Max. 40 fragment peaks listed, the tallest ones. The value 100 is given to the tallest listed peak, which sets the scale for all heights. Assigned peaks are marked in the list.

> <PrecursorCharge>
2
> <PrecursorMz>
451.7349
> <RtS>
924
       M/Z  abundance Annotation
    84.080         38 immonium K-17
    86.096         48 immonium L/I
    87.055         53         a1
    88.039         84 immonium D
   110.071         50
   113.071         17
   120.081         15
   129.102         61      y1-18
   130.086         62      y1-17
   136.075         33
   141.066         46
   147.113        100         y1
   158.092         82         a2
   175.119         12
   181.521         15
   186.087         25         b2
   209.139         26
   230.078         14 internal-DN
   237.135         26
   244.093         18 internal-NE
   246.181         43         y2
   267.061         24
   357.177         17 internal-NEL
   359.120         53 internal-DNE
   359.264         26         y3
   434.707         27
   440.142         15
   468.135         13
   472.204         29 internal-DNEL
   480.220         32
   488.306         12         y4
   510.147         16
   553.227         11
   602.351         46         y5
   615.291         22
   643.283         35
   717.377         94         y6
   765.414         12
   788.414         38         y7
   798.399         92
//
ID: NADNELVK (confidence 99%)
Modifications: none | Mass error: +5.2 ppm | Backbone bonds with an ion: 7 of 7 | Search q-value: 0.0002 | Protein: Serine-threonine phosophatase 2C (PP2C) (TGME49_231850, A0A125YZ64) | Residues: 126-133 | Taxon: Toxoplasma gondii | Measured neutral mass: 901.455 Da

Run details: Sample from Toxoplasma gondii ME49. Sample conditions: strain: ME49; extract: in-gel tryptic digest. The enzyme used for digestion was trypsin. Instrument used: Orbitrap Eclipse.